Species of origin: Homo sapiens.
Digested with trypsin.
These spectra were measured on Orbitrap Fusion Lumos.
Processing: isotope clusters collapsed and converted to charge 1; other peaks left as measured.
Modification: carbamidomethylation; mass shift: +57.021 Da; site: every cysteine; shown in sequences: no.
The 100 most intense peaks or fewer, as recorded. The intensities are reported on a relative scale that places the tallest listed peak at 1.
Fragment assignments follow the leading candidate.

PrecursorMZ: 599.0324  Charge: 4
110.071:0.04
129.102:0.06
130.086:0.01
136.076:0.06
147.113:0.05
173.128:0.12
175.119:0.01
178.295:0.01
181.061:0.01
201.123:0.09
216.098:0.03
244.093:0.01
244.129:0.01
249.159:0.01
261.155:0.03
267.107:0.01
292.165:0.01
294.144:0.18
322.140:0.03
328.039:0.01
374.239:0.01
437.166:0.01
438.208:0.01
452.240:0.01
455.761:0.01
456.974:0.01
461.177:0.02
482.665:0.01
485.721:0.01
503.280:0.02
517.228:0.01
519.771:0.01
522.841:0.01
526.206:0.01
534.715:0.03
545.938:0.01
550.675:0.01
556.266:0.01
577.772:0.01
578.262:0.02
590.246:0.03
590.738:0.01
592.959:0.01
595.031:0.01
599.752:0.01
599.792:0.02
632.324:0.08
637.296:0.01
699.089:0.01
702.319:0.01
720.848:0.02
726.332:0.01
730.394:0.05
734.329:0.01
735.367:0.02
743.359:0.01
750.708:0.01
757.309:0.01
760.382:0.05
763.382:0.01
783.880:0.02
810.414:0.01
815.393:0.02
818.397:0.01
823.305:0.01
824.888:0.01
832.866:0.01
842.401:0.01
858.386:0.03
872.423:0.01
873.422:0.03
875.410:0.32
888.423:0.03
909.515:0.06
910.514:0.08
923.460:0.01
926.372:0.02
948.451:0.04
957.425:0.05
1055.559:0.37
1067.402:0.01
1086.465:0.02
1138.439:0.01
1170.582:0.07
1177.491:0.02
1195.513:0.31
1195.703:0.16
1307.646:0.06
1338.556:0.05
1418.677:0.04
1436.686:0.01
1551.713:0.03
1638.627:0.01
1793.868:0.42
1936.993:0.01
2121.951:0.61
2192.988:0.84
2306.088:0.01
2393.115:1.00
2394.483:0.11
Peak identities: y1 +R at 175.119, y6 at 730.394, y9 +PLD at 1055.559, y10 +D at 1170.582, y11 +H at 1307.646, y12 +E at 1436.686, y13 +D at 1551.713, y16^3 +RSD at 637.296, y19 +APD at 2192.988, y20 +L at 2306.088, b2 +SL at 201.123, b8 at 842.401, b9 +D at 957.425, b10 +E at 1086.465, b12 +HD at 1338.556, b19 at 2121.951, y9-NH3^2 at 519.771, y12-H2O at 1418.677, a2 at 173.128, p at 2393.115, int(NT) at 216.098, int(EH) at 267.107, imm. H at 110.071
Matches:
1. SLAPDRSDDEHDPLDNTSRPR 99%
Modifications: none
Monoisotopic mass: 2392.1003 Da
Bonds covered: 11 of 20
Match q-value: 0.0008
Protein: Unconventional myosin-XVIIIa (MYO18A, Q92614)
Location: 2014-2034
Organism: Homo sapiens
Measured neutral mass: 2392.100 Da
Order not fixed by the main ion series: A3-D5, R6-D8, P13-D15, N16-R19